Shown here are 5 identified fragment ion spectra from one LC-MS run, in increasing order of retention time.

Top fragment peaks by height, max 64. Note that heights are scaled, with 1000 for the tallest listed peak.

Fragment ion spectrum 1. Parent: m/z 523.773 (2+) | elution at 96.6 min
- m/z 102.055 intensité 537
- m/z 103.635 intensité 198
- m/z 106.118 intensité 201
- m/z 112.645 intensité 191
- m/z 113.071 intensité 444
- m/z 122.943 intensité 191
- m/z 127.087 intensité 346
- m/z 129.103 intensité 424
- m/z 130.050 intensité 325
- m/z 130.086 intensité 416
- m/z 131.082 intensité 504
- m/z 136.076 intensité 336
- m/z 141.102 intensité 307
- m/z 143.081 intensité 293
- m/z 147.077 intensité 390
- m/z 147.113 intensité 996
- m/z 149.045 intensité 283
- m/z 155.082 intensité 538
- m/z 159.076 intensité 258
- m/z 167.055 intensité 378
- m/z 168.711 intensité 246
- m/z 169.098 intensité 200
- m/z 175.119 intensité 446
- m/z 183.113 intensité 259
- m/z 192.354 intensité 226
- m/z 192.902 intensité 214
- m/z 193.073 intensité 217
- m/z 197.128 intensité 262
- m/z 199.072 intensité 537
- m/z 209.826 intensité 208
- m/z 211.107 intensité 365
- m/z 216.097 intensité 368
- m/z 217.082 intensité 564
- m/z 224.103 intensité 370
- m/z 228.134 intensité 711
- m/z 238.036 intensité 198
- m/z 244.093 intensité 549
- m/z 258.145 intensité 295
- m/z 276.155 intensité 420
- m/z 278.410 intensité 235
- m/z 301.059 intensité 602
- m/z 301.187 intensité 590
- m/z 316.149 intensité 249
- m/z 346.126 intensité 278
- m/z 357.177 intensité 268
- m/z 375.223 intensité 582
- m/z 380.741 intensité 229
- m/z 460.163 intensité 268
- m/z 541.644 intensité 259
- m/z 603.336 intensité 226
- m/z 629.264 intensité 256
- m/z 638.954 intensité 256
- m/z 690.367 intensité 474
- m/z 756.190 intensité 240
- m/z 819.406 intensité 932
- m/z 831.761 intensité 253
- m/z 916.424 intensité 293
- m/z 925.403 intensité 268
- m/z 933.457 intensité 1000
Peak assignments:
ion	m/z
y1	147.113
y2	276.155
y3	375.223
y5	603.336
y6	690.367
y7	819.406
y8	933.457
b2	228.134
b3	357.177
y1-H2O	129.103
y1-NH3	130.086
y2-H2O	258.145
y8-NH3	916.424
b2-NH3	211.107
int SEV	316.149
int ESE	346.126
immonium E	102.055
Candidate peptides: {"INESEVVEK": "99%"}
Modifications: none
Matched intensity: 39%
Taxon: Brugia malayi
Residues whose order the peaks leave open: E5-V6

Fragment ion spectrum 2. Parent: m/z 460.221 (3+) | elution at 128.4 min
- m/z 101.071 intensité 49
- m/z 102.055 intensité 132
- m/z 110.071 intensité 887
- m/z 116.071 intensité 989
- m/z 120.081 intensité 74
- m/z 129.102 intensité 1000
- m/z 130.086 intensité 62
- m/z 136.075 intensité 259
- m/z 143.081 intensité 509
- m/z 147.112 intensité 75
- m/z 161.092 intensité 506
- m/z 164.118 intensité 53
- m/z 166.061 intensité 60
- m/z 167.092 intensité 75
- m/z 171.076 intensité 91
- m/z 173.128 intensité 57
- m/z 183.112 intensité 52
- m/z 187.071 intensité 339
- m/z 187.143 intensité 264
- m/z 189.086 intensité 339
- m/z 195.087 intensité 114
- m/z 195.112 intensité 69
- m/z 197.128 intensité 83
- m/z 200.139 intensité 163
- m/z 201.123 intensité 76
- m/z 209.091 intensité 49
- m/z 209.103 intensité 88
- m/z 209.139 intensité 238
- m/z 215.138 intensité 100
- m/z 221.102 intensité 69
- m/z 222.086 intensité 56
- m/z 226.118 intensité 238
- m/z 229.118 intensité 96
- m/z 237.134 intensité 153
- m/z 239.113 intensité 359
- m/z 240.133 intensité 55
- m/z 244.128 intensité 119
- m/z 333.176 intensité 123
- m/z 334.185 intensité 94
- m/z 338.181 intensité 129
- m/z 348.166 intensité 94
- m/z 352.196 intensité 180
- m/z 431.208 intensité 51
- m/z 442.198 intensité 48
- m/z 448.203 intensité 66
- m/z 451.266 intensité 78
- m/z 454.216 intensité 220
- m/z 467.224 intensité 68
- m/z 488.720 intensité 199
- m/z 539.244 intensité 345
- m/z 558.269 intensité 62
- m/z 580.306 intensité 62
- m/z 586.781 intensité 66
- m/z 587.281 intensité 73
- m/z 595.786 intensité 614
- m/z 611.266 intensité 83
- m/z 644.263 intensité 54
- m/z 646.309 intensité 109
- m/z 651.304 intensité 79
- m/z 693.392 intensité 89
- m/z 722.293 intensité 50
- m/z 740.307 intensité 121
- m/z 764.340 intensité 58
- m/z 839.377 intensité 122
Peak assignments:
ion	m/z
y3	333.176
y3++	167.092
y4	448.203
y5	611.266
y6	740.307
y7	839.377
y8++	488.720
y9++	539.244
y10++	595.786
y11++	646.309
y11+++	431.208
b2	189.086
y2-H2O	187.071
y6-H2O	722.293
y10-H2O++	586.781
b2-H2O	171.076
a2	161.092
prec-H2O+++	454.216
int TL-CO	187.143
int TL-H2O	197.128
int VE-CO	201.123
int HV-CO	209.139
int TL	215.138
int TH-H2O	221.102
int VE	229.118
int HV	237.134
int TH	239.113
int DK	244.128
int LTH-H2O	334.185
int THV	338.181
int LTH	352.196
int LTHV	451.266
int THVE	467.224
immonium E	102.055
immonium H	110.071
immonium Y	136.075
y10-H2O++ 13C	587.281
Candidate peptides: {"STLTHVEYDKEG": "99%"}
Modifications: none
Matched intensity: 62%
Residues whose order the peaks leave open: K10-G12

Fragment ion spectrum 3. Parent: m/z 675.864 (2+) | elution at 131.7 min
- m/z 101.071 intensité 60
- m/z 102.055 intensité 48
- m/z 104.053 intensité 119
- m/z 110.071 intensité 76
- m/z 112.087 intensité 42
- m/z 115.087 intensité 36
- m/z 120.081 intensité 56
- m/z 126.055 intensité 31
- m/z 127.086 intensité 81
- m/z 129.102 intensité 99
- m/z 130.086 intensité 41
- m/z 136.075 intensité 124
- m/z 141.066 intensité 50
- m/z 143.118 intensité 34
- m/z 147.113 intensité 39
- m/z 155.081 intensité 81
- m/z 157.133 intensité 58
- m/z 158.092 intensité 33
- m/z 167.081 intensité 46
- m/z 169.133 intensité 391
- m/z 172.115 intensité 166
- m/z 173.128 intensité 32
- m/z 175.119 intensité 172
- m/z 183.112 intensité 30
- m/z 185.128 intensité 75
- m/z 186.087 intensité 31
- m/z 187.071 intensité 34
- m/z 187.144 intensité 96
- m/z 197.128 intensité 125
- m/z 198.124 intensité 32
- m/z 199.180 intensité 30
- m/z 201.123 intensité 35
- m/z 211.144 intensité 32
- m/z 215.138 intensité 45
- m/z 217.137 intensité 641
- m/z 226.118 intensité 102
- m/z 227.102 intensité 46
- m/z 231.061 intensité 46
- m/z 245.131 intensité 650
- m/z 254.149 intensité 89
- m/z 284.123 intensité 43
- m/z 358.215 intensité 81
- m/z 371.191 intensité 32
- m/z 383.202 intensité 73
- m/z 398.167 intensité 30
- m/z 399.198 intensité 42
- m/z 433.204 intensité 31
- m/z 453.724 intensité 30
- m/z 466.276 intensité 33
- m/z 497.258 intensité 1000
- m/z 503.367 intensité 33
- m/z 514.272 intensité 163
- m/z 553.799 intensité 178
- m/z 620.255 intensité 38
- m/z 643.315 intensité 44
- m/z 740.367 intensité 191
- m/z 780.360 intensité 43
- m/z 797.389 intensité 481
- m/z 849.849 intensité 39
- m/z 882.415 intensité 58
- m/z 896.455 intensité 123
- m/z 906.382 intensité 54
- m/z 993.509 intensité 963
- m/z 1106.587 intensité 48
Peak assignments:
ion	m/z
y1	175.119
y5	514.272
y6	643.315
y7	740.367
y8	797.389
y8++	399.198
y9	896.455
y10	993.509
y10++	497.258
y11	1106.587
y11++	553.799
b2	245.131
b3	358.215
y1-NH3	158.092
y3-NH3	383.202
y8-NH3	780.360
a2	217.137
int GP-CO	127.086
int GP	155.081
int PV-CO	169.133
int EG	187.071
int PV	197.128
int PQ-CO	198.124
int IP	211.144
int PQ	226.118
int PE	227.102
int PVG	254.149
int GPE	284.123
immonium Q	101.071
immonium E	102.055
immonium M	104.053
immonium R-NH3	112.087
Candidate peptides: {"MLIPVGPEGGPQR": "99%"}
Modifications: none
Matched intensity: 79%
Taxon: Brugia malayi
Residues whose order the peaks leave open: M1-L2, G9-Q12

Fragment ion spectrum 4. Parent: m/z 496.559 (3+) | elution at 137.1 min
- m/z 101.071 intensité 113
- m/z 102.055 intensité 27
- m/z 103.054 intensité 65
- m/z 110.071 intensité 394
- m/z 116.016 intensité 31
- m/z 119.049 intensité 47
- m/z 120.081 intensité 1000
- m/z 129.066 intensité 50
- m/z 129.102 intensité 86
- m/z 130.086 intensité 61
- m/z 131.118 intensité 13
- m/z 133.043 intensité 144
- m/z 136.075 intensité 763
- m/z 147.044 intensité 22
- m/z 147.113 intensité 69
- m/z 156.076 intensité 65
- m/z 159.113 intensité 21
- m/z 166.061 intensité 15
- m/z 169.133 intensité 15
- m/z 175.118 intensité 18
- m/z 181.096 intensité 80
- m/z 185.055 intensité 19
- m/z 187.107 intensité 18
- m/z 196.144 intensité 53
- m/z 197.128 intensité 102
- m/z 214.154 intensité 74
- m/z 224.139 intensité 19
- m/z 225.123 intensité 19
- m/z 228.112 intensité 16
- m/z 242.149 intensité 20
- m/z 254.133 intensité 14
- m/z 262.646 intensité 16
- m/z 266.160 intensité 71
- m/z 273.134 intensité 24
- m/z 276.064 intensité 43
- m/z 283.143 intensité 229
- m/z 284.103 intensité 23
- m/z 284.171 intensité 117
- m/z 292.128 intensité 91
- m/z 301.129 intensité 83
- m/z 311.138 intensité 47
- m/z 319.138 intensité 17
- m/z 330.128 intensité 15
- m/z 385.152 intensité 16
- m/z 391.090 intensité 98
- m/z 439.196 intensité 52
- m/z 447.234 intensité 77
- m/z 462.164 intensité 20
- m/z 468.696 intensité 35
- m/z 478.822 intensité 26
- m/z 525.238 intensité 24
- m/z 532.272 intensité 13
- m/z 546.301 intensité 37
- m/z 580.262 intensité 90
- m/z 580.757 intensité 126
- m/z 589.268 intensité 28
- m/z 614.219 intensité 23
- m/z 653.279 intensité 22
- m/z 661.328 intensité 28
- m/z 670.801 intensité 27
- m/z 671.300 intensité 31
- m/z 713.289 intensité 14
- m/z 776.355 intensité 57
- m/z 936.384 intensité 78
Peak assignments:
ion	m/z
y1	147.113
y2	284.171
y3	447.234
y4	546.301
y5	661.328
y6	776.355
y7	936.384
y7++	468.696
y8++	525.238
y9++	589.268
y10++	670.801
b2	311.138
b3	439.196
y1-H2O	129.102
y1-NH3	130.086
y2-H2O	266.160
y9-H2O++	580.262
y9-NH3++	580.757
a2	283.143
int QI-CO	214.154
int QI	242.149
int YH-CO	273.134
int C[+57.0215]D	276.064
int YQ	292.128
int YH	301.129
int DDV	330.128
int C[+57.0215]DD	391.090
immonium Q	101.071
immonium H	110.071
immonium F	120.081
immonium C(cam)	133.043
immonium Y	136.075
y10++ 13C	671.300
Candidate peptides: {"FYQIC[+57.0215]DDVYHK": "99%"}
Modifications: carbamidomethylation on C5
Matched intensity: 82%
Taxon: Brugia malayi
Residues whose order the peaks leave open: none

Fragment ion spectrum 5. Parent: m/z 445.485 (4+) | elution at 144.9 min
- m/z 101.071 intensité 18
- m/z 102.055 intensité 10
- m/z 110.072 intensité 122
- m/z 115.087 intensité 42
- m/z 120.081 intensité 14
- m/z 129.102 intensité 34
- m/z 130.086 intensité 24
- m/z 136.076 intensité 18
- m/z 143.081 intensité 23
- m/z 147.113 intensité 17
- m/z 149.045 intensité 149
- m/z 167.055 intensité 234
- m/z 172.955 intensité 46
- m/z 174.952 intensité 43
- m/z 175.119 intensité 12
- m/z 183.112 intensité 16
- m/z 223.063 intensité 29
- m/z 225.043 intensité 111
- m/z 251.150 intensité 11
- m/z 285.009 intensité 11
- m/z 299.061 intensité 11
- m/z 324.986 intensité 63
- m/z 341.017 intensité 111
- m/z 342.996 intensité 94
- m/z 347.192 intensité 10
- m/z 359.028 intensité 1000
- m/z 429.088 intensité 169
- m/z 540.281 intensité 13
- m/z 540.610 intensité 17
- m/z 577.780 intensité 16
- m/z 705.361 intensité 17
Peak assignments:
ion	m/z
y1	147.113
y3	347.192
y9++	577.780
y12++	705.361
b2	143.081
y1-H2O	129.102
y1-NH3	130.086
a2	115.087
immonium Q	101.071
immonium E	102.055
immonium H	110.072
immonium Y	136.076
Candidate peptides: {"AAQVAAIHYEQHIAEK": "90%"}
Modifications: none
Matched intensity: 14%
Taxon: Brugia malayi
Residues whose order the peaks leave open: Q3-V4, A5-I7, H8-I13, A14-E15

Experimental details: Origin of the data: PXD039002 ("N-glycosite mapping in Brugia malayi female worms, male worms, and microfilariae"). Sample from Brugia malayi. The proteins were cleaved with trypsin. The data come from Q Exactive.